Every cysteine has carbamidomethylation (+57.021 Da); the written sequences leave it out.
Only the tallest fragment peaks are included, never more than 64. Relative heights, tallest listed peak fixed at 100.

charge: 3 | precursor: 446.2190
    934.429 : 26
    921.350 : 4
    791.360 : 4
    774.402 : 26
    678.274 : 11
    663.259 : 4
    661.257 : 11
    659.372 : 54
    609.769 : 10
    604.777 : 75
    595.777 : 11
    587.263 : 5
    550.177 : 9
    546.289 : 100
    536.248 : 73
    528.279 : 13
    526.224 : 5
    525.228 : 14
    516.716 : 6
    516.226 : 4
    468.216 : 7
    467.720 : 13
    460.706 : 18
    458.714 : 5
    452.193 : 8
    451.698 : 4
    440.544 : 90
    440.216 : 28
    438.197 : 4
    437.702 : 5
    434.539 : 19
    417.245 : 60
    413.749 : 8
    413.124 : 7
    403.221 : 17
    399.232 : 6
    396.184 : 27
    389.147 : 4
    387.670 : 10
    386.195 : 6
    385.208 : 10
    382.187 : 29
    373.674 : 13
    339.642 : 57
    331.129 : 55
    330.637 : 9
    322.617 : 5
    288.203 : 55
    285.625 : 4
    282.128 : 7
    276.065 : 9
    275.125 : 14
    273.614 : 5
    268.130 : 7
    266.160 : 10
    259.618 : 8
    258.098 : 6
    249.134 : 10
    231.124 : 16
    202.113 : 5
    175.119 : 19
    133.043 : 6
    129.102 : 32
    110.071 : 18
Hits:
* KHHCDLEELR (almost certain)
Monoisotopic mass: 1335.6354 Da
Matched intensity: 84%
Neutral mass: 1335.635 Da
Order not fixed by the main ion series: none
Assigned peaks:
110.071  imm(H)
133.043  imm(C(cam))
175.119  y1
202.113  b3++
249.134  b2-NH3
266.160  b2
273.614  b4-NH3++
275.125  int(HH)
276.065  int(CD)
282.128  b4++
288.203  y2
330.637  b5-H2O++
331.129  b5-NH3++
339.642  b5++
385.208  b3-H2O
386.195  b3-NH3
387.670  b6-NH3++
389.147  int(CDL)
396.184  b6++
399.232  y3-H2O
403.221  b3
413.124  int(HCD)
417.245  y3
440.216  prec-H2O+++
440.544  prec-NH3+++
451.698  b7-H2O++
452.193  b7-NH3++
458.714  y7-H2O++
460.706  b7++
467.720  y7++
516.226  b8-H2O++
516.716  b8-NH3++
525.228  b8++
528.279  y4-H2O
536.248  y8++
546.289  y4
595.777  y9-H2O++
604.777  y9++
659.372  y5
661.257  b5-NH3
678.274  b5
774.402  y6
791.360  b6
934.429  y7

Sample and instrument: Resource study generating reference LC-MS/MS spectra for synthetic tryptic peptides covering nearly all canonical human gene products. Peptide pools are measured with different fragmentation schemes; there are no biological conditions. The sample: run type: standard. Fragmentation was carried out by HCD. The sample consists of synthetic peptides.